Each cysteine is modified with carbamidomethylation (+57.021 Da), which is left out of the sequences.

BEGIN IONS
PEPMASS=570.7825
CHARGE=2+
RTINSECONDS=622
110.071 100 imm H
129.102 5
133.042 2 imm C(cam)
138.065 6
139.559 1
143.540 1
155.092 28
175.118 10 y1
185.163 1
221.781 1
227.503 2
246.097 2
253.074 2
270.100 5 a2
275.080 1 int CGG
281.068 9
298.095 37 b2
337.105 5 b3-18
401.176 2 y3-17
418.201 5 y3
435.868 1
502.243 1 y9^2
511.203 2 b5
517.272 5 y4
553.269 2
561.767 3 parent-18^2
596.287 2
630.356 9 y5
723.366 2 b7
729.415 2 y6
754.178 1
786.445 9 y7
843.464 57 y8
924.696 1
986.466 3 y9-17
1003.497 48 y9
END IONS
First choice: HCGGVLVNER
Estimated confidence: secure, 99%
Source protein: Kallikrein-7 (KLK7, P49862)
Protein's organism: Homo sapiens
Order not fixed by the main ion series: N8-E9

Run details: Organism: Homo sapiens. MS/MS fragmentation: HCD.